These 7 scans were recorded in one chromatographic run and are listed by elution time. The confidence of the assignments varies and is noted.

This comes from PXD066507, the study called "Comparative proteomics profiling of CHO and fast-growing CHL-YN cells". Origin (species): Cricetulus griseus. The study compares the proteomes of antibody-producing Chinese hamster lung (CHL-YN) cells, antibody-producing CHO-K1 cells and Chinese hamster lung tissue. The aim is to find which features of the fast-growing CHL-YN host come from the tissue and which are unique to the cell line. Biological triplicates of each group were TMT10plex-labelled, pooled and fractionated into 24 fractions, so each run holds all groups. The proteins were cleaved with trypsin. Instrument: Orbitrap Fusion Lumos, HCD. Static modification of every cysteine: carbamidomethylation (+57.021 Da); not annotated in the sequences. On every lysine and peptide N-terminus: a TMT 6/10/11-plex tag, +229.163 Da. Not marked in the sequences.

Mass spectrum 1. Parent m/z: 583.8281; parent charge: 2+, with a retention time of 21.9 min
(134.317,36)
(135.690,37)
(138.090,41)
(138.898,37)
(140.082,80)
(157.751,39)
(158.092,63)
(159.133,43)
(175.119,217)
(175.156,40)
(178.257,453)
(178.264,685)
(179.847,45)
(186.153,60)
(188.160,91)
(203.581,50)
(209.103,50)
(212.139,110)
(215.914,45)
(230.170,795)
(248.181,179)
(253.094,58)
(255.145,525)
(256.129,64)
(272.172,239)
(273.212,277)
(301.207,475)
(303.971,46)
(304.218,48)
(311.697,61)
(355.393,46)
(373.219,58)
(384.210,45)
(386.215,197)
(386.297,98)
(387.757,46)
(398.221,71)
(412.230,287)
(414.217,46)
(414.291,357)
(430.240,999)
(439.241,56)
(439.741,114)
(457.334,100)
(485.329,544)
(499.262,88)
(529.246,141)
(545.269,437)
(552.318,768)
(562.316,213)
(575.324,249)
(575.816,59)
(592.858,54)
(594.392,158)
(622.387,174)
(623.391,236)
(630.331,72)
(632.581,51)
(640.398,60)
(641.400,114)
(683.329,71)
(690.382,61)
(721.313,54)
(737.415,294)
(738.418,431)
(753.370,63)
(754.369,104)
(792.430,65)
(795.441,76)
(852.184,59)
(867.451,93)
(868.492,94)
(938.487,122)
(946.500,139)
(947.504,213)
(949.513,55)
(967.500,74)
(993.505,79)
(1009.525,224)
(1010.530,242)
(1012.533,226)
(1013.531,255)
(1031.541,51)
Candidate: ALAHN[Deamidated]GTPR, secure
Intensity explained: 46%; Order not shown by the fragments: none
Peak annotations:
  175.119 y1
  272.172 y2
  373.219 y3
  430.240 y4
  545.269 y5
  753.370 y7
  301.207 b1
  414.291 b2
  485.329 b3
  622.387 b4
  311.697 b4^2+
  737.415 b5
  158.092 y1-17
  255.145 y2-17
  412.230 y4-18
  439.241 b7-18^2+
  273.212 a1
  386.297 a2
  457.334 a3
  594.392 a4
  209.103 internal AH
  253.094 internal HN[Deamidated]
  256.129 internal GTP
  230.170 cleaved tag

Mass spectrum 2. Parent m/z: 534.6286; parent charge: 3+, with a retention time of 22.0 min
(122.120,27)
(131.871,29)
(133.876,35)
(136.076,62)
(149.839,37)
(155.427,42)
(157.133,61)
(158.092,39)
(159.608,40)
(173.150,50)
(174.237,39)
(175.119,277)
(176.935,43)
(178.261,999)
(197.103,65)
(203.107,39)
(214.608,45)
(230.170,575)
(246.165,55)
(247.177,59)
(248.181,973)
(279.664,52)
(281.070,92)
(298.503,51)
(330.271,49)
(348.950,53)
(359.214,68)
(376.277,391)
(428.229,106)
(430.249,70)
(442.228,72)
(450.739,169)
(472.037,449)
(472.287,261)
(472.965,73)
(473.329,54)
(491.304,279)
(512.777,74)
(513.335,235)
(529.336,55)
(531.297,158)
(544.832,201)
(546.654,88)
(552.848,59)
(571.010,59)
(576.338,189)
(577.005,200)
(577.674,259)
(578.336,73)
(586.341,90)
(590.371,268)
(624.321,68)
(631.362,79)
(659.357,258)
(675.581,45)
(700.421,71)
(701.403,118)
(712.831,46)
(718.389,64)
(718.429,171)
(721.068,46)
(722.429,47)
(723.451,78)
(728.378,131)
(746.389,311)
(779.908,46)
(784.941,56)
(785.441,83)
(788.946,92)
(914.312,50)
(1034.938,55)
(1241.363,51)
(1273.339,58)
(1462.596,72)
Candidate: EATQSHQVDK picked at isotope +1, secure
Intensity explained: 31%; Order not shown by the fragments: none
Peak annotations:
  376.277 y1
  491.304 y2
  590.371 y3
  718.429 y4
  359.214 b1
  430.249 b2
  531.297 b3
  659.357 b4
  746.389 b5
  442.228 b6^2+
  700.421 y4-18
  701.403 y4-17
  728.378 b5-18
  631.362 a4
  718.389 a5
  230.170 cleaved tag

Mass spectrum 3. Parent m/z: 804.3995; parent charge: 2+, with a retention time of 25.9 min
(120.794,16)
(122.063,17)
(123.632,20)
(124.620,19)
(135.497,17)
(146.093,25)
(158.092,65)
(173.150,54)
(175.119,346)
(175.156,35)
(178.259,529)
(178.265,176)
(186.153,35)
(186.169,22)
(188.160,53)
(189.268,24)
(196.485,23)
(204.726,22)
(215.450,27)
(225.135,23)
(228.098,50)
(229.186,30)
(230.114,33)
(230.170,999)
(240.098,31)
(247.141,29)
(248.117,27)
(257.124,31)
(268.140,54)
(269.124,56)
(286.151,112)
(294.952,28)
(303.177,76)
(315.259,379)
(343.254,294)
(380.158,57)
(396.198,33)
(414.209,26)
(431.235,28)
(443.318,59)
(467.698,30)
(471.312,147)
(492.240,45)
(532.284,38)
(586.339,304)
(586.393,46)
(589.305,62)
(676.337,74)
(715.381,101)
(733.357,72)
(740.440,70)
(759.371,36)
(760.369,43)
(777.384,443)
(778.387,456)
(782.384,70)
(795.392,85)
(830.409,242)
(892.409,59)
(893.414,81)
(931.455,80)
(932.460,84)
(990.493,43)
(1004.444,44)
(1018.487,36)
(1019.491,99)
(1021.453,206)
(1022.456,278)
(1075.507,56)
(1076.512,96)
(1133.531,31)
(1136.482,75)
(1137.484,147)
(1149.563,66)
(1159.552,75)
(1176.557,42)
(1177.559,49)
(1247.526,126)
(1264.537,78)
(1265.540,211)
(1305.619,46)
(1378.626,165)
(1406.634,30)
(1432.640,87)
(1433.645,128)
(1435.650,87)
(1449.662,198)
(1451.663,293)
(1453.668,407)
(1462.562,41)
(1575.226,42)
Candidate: IQDEDTSGTQQR picked at isotope +1, secure
Intensity explained: 61%; Order not shown by the fragments: none
Peak annotations:
  175.119 y1
  303.177 y2
  431.235 y3
  532.284 y4
  589.305 y5
  676.337 y6
  777.384 y7
  892.409 y8
  1021.453 y9
  1136.482 y10
  1264.537 y11
  343.254 b1
  471.312 b2
  586.339 b3
  715.381 b4
  830.409 b5
  931.455 b6
  1018.487 b7
  1075.507 b8
  1176.557 b9
  158.092 y1-17
  286.151 y2-17
  414.209 y3-17
  759.371 y7-18
  315.259 a1
  443.318 a2
  990.493 a7
  230.170 cleaved tag
  760.369 y7-18 M+1
  778.387 y7 M+1
  893.414 y8 M+1
  932.460 b6 M+1
  1019.491 b7 M+1
  1022.456 y9 M+1
  1076.512 b8 M+1
  1137.484 y10 M+1
  1177.559 b9 M+1
  1265.540 y11 M+1

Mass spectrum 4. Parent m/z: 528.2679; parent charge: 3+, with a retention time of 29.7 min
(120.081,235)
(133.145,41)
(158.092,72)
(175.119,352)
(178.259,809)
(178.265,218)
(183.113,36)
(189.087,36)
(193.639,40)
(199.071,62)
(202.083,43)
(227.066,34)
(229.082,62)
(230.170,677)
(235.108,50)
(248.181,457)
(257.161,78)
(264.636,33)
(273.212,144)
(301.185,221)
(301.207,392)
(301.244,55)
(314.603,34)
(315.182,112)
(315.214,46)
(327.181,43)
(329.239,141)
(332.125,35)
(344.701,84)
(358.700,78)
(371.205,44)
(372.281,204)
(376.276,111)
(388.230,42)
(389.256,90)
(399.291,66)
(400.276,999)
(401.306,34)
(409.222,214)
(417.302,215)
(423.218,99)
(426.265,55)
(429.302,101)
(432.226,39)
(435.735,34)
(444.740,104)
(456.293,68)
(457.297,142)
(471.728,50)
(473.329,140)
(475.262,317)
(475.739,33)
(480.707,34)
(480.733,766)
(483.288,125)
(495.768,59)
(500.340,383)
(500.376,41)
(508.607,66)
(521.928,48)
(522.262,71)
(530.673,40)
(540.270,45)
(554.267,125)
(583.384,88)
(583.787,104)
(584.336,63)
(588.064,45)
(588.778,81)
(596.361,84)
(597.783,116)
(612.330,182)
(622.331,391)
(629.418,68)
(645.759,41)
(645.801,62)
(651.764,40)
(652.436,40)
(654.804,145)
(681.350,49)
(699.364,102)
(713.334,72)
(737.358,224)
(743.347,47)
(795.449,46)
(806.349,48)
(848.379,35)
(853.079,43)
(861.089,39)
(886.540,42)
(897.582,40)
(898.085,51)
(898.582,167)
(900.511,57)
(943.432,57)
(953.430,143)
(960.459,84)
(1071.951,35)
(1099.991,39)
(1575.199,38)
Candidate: RGGESEDFSNVR picked at isotope +1, secure
Intensity explained: 39%; Order not shown by the fragments: G2-E4
Peak annotations:
  175.119 y1
  388.230 y3
  475.262 y4
  622.331 y5
  737.358 y6
  953.430 y8
  193.639 b1^2+
  315.182 b4^2+
  358.700 b5^2+
  423.218 b6^2+
  960.459 b7
  480.733 b7^2+
  554.267 b8^2+
  597.783 b9^2+
  654.804 b10^2+
  158.092 y1-17
  257.161 y2-17
  371.205 y3-17
  426.265 b2-17
  483.288 b3-17
  612.330 b4-17
  699.364 b5-17
  943.432 b7-17
  471.728 b7-18^2+
  588.778 b9-18^2+
  645.801 b10-18^2+
  521.928 parent-18^3+
  120.081 F immonium
  230.170 cleaved tag
  522.262 parent-18^3+ M+1

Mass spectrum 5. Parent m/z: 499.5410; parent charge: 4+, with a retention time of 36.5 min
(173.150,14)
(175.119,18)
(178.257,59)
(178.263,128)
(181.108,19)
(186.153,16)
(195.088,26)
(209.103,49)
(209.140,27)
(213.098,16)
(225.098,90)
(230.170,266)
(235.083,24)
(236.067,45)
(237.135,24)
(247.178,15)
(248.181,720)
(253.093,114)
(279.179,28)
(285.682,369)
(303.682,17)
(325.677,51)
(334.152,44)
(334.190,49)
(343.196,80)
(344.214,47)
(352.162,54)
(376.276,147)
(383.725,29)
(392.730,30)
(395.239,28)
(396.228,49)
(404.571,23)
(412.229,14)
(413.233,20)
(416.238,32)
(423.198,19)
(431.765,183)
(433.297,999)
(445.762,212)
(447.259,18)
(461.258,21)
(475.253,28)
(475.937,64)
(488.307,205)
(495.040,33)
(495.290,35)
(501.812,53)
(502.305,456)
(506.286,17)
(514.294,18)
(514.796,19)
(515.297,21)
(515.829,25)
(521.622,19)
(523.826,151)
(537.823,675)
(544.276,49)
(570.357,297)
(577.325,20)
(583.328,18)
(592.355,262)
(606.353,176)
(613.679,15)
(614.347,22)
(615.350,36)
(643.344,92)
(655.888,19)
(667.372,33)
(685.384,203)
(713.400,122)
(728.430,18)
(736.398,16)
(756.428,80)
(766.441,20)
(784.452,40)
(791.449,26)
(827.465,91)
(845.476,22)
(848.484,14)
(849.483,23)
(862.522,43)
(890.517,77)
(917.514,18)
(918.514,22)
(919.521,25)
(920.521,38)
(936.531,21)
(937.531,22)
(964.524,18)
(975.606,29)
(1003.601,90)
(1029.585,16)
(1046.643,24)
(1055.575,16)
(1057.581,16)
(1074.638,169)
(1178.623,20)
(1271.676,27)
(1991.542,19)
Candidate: FPVVTIMGHVDHGK, favoured
Peak annotations:
  376.276 y1
  433.297 y2
  570.357 y3
  285.682 y3^2+
  685.384 y4
  343.196 y4^2+
  784.452 y5
  392.730 y5^2+
  461.258 y6^2+
  606.353 b9^2+
  713.400 b11^2+
  521.622 b12^3+
  667.372 y4-18
  334.190 y4-18^2+
  766.441 y5-18
  383.725 y5-18^2+
  495.040 parent-18^4+
  352.162 internal HVD
  230.170 cleaved tag
  495.290 parent-18^4+ M+1

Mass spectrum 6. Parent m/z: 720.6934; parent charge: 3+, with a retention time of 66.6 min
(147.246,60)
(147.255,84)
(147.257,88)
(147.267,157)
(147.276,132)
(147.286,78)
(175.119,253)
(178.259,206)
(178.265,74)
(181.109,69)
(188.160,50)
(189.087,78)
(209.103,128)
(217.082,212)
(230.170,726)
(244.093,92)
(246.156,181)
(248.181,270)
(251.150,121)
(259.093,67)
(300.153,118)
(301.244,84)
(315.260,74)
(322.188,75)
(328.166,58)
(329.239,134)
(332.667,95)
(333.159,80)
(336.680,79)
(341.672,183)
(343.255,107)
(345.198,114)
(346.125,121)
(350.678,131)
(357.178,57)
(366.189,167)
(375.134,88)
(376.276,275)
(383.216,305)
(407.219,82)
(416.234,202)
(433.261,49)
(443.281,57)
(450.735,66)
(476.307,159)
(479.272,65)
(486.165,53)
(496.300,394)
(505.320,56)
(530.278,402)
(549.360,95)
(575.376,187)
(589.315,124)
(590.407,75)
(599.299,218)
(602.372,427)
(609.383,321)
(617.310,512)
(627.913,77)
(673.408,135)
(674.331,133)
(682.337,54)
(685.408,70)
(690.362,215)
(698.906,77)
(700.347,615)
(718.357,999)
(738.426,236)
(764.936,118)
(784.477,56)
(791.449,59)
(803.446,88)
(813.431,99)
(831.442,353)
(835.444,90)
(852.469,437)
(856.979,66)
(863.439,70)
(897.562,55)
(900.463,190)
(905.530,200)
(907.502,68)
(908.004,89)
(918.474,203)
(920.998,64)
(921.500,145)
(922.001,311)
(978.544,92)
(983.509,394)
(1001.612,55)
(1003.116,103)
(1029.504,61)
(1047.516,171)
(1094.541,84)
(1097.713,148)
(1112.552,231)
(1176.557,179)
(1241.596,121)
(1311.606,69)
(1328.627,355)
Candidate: DANSTISEEMNEIIHAR picked at isotope +1, secure
Intensity explained: 63%; Order not shown by the fragments: none
Peak annotations:
  175.119 y1
  246.156 y2
  383.216 y3
  496.300 y4
  609.383 y5
  738.426 y6
  852.469 y7
  983.509 y8
  1112.552 y9
  1241.596 y10
  1328.627 y11
  345.198 b1
  416.234 b2
  530.278 b3
  617.310 b4
  718.357 b5
  831.442 b6
  918.474 b7
  1047.516 b8
  1176.557 b9
  366.189 y3-17
  479.272 y4-17
  835.444 y7-17
  1094.541 y9-18
  1311.606 y11-17
  599.299 b4-18
  700.347 b5-18
  813.431 b6-18
  900.463 b7-18
  1029.504 b8-18
  589.315 a4
  690.362 a5
  803.446 a6
  181.109 internal HA-28
  189.087 internal ST
  209.103 internal HA
  217.082 internal SE
  244.093 internal NE
  251.150 internal IH
  259.093 internal EE
  322.188 internal IHA
  346.125 internal SEE
  357.178 internal NEI
  375.134 internal EMN
  230.170 cleaved tag

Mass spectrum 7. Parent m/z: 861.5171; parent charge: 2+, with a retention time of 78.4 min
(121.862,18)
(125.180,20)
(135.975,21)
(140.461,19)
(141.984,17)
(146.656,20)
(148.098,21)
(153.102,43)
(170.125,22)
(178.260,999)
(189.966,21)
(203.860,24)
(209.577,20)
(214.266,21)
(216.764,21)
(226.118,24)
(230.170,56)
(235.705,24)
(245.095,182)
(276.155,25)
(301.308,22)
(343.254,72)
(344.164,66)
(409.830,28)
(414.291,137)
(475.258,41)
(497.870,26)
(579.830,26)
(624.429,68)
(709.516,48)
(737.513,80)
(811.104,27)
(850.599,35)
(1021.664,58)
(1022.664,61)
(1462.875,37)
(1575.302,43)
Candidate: LAPLLLGNPQPM[Oxidation]VL picked at isotope +1, probable; LAPLLLGNPQP[Oxidation]MVL picked at isotope +1, outside chance
Intensity explained: 26%; Order not shown by the fragments: P3-L4, G7-N8, P9-Q10, P11-L14
Peak annotations (best match):
  475.258 y4
  343.254 b1
  414.291 b2
  624.429 b4
  737.513 b5
  850.599 b6
  1021.664 b8
  709.516 a5
  230.170 cleaved tag
  1022.664 b8 M+1